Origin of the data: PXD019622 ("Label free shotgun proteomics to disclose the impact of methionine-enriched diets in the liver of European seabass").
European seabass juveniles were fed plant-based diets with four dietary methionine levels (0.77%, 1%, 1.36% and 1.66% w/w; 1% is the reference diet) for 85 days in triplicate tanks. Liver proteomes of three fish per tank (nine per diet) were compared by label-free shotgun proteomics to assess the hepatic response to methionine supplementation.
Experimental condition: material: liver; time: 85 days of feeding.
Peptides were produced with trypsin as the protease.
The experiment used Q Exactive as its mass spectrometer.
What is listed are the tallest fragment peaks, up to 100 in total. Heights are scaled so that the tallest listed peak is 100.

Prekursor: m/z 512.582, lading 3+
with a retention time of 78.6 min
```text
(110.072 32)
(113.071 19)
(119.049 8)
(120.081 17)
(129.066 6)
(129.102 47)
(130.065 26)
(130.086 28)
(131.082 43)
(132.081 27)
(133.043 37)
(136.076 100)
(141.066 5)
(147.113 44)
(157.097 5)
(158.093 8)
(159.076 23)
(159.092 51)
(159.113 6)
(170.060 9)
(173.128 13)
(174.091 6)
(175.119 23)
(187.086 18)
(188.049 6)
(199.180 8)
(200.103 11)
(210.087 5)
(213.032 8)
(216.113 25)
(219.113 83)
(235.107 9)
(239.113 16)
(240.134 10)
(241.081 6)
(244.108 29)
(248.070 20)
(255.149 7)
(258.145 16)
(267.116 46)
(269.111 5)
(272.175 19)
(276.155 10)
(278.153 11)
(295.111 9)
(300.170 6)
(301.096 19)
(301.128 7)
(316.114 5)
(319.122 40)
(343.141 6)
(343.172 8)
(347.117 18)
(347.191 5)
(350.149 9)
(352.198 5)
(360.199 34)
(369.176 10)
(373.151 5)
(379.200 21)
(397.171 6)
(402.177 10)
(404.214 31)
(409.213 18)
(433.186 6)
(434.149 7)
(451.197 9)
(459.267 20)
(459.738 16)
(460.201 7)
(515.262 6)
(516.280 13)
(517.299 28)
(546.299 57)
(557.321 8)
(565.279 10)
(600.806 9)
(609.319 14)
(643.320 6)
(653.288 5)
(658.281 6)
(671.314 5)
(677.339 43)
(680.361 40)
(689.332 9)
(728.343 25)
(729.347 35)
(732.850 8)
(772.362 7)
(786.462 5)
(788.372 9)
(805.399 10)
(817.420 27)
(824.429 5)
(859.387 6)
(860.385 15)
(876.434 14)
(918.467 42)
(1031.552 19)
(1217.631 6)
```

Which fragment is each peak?
110.07: imm. H; 129.10: y1-H2O; 130.09: y1-NH3; 131.08: a2; 133.04: imm. C(cam); 136.08: imm. Y; 141.07: b2-H2O; 147.11: y1; 159.08: b2; 159.09: imm. W; 258.15: y2-H2O; 276.16: y2; 301.10: b3-H2O; 347.19: y3; 352.20: int LTH; 402.18: int THY; 404.21: y4; 409.21: y7++; 434.15: int SC(+57.02)W; 459.74: y8++; 460.20: int C(+57.02)WL; 515.26: int LTHY; 516.28: y9++; 517.30: y5; 600.81: y10-NH3++; 609.32: y10++; 680.36: y6; 689.33: y11++; 732.85: y12++; 817.42: y7; 918.47: y8; 1031.55: y9; 1217.63: y10

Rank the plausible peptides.
1. ASC(+57.02)WLTHYLGAEK: almost certain
Probably mixed in: YMYWTMK, 2+, precursor 511.73. Ions: 278.15: y2; 295.11: b2; 379.20: y3; 565.28: y4; 728.34: y5; 859.39: y6